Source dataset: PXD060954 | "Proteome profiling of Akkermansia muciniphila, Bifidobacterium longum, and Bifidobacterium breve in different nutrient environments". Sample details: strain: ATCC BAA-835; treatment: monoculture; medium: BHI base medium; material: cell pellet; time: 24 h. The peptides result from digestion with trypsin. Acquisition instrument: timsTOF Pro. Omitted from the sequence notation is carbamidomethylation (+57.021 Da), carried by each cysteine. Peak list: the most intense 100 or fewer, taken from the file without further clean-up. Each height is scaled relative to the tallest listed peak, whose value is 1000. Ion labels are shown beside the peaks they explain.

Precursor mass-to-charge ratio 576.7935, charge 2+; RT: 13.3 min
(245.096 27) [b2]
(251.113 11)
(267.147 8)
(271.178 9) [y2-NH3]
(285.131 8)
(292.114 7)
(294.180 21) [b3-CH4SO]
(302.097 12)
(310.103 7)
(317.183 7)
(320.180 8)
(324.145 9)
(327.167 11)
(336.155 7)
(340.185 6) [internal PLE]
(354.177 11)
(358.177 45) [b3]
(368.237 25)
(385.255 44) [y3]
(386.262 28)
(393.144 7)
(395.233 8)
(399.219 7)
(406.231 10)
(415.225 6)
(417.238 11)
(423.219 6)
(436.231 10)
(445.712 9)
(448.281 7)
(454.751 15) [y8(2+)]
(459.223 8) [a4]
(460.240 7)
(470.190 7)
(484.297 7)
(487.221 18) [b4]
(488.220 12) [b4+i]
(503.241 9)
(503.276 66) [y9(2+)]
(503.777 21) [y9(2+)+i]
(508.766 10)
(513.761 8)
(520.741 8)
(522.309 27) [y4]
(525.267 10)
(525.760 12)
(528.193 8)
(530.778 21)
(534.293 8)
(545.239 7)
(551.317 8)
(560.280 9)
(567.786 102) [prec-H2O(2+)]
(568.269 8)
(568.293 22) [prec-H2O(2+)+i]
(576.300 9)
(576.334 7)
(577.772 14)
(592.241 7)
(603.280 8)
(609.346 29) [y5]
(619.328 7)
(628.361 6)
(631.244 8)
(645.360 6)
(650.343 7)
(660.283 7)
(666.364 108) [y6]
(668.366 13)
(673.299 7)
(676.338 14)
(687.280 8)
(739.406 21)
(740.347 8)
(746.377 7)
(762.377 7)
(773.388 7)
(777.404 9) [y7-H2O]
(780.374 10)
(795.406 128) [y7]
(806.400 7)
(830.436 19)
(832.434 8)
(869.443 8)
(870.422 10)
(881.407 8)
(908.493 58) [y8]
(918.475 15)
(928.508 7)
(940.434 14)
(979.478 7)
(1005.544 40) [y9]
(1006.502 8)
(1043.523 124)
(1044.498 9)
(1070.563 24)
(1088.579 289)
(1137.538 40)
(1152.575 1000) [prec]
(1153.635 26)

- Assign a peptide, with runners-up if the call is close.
    M(ox)PLEGSHPLR | very high

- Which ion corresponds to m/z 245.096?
  At m/z 245.096: b2, corresponding to the first 2 residues (MP), charge 1+.

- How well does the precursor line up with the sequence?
  We calculate m/z 576.7951, so the error is -2.8 ppm.